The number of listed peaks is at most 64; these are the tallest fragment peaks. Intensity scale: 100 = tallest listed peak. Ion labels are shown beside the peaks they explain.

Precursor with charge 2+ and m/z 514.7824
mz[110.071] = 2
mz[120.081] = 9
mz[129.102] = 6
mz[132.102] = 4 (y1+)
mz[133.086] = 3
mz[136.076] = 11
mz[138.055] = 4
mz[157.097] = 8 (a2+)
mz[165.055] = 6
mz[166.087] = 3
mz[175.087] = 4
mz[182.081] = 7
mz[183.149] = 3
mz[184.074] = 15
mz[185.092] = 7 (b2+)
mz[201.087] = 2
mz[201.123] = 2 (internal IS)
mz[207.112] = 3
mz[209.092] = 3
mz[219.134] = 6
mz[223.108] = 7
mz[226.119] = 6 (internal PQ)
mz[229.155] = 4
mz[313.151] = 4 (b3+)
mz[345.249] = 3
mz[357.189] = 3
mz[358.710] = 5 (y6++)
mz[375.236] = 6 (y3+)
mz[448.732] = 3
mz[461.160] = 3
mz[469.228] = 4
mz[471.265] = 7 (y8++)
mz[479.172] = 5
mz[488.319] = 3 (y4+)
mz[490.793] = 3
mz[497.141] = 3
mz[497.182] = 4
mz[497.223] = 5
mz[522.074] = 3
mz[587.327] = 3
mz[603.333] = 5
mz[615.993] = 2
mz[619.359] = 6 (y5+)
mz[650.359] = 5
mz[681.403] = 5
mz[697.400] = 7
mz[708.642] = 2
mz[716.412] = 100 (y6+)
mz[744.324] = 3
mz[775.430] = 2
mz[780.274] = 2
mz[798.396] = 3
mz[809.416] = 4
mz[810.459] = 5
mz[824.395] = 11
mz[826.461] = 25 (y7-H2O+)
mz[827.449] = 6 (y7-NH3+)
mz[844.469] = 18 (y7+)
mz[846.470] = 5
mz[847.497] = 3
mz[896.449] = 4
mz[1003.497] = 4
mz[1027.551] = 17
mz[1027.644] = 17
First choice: SPQPMISRL, confident, 98%
PTMs: none
Precursor mass error: +1.7 ppm
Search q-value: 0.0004
Protein's organism: Homo sapiens
Neutral mass: 1027.550 Da
Order taken from the database: S7-R8

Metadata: Species: Homo sapiens. Experimental condition: material: primary tumor tissue (colon); clinical group: mucinous adenocarcinoma; extract: HLA class I peptides (W6/32 immunoprecipitation). Note that the peptides were measured with no protease digestion. The mass spectrometer used for acquisition was Orbitrap Ascend.